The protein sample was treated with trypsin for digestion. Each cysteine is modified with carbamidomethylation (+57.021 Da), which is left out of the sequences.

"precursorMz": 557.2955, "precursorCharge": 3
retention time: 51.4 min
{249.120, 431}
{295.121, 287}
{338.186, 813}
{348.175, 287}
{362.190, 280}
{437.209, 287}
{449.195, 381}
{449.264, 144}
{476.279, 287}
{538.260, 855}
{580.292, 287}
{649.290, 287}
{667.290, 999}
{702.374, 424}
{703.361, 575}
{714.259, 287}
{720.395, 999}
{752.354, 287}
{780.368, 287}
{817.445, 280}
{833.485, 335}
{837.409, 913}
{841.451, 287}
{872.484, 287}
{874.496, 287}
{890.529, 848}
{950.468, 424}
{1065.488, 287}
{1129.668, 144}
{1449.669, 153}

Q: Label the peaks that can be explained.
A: 338.186 y2; 538.260 y4; 667.290 y5; 780.368 y6; 837.409 y7; 950.468 y8; 1065.488 y9; 720.395 b6; 833.485 b7; 890.529 b8; 449.195 y3-H2O; 649.290 y5-H2O; 362.190 b3-NH3; 702.374 b6-H2O; 703.361 b6-NH3; 872.484 b8-H2O

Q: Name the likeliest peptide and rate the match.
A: QHLLLDLGLEAEYR (90%)